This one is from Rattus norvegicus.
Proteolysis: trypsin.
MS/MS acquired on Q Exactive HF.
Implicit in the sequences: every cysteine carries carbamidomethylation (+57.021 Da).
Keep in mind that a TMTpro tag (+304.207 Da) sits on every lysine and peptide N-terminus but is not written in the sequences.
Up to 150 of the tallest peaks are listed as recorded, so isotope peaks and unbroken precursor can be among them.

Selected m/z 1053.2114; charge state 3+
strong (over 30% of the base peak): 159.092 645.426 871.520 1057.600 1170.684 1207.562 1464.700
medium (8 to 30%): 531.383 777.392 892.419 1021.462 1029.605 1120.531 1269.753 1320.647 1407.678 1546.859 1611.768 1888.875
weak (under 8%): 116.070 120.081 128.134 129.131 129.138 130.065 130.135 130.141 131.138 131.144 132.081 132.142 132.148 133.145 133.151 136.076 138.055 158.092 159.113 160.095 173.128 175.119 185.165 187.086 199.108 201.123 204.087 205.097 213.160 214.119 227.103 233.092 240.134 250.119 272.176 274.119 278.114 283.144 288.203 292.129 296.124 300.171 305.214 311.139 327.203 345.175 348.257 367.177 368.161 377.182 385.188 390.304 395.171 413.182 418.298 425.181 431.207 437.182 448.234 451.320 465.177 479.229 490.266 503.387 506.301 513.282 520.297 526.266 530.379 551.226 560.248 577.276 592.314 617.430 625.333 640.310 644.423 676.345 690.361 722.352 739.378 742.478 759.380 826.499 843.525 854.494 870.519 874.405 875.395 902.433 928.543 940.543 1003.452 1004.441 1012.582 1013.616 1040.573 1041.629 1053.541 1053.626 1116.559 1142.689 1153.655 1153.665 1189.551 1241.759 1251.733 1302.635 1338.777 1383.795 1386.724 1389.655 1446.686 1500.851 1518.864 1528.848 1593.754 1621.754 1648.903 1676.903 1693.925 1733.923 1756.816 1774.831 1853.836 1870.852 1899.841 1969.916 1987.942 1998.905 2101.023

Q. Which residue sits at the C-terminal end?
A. Arginine, written R.

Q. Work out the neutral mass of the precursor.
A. The value is 3156.612 Da, the product of (m/z − 1.00728) and 3.

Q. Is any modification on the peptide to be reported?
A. No modification to report.

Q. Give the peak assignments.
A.
- imm. F, 120.081
- reporter, 128.134
- reporter, 129.131
- reporter, 129.138
- reporter, 130.135
- reporter, 130.141
- reporter, 131.138
- reporter, 131.144
- reporter, 132.142
- reporter, 132.148
- reporter, 133.145
- reporter, 133.151
- imm. Y, 136.076
- y1-NH3, 158.092
- imm. W, 159.092
- imm. W isotope, 160.095
- int(SL-CO), 173.128
- y1, 175.119
- int(LV-CO), 185.165
- int(PE-CO), 199.108
- int(SL), 201.123
- int(FG), 205.097
- int(LV), 213.160
- int(VN), 214.119
- int(PE), 227.103
- int(NY-CO), 250.119
- int(WL-CO), 272.176
- int(FGS-H2O), 274.119
- int(NY), 278.114
- int(YF-CO), 283.144
- y2, 288.203
- int(FGS), 292.129
- int(WL), 300.171
- intact tag, 305.214
- int(YF), 311.139
- int(LVN), 327.203
- int(GSLS), 345.175
- int(YFG), 368.161
- int(VNY), 377.182
- a1, 390.304
- int(PEW-H2O), 395.171
- int(PEW), 413.182
- b1, 418.298
- int(NYF), 425.181
- y3-NH3, 431.207
- y3, 448.234
- int(LVNY), 490.266
- a2, 503.387
- int(WLVN), 513.282
- int(PEWL), 526.266
- b2, 531.383
- y4-NH3, 560.248
- y4, 577.276
- a3, 617.430
- int(PEWLV), 625.333
- b3, 645.426
- y5, 690.361
- int(PEWLVN), 739.378
- b4, 742.478
- y6-H2O, 759.380
- y6, 777.392
- a5, 843.525
- b5-NH3, 854.494
- b5, 871.520
- y7-H2O, 874.405
- y7-NH3, 875.395
- y7, 892.419
- y8-H2O, 1003.452
- y8-NH3, 1004.441
- y8, 1021.462
- a6, 1029.605
- b6-NH3, 1040.573
- b6, 1057.600
- y9, 1120.531
- a7, 1142.689
- b7-NH3, 1153.655
- b7, 1170.684
- y10-H2O, 1189.551
- y10, 1207.562
- a8, 1241.759
- b8-H2O, 1251.733
- b8, 1269.753
- y11-H2O, 1302.635
- y11, 1320.647
- b9, 1383.795
- y12, 1407.678
- y13-H2O, 1446.686
- y13, 1464.700
- a10, 1518.864
- b10-H2O, 1528.848
- b10, 1546.859
- y14-H2O, 1593.754
- y14, 1611.768
- b11-NH3, 1676.903
- b11, 1693.925
- b12-NH3, 1733.923
- y15-H2O, 1756.816
- y15, 1774.831
- y16-H2O, 1870.852
- y16, 1888.875
- y17-H2O, 1969.916
- y17, 1987.942
- y18, 2101.023

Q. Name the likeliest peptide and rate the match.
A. LLNPEWLVNYFGSLSVEDSLECLR
Estimated probability: 0.99

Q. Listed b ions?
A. b1, b2, b3, b4, b5, b6, b7, b8, b9, b10 and b11.

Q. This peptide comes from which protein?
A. Clathrin heavy chain 1 (Cltc, P11442), residues 645 to 668.

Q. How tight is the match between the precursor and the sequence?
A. That is an error of -0.1 ppm, since the calculated m/z is 1053.2115.

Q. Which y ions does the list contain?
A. y1, y2, y3, y4, y5, y6, y7, y8, y9, y10, y11, y12, y13, y14, y15, y16, y17 and y18.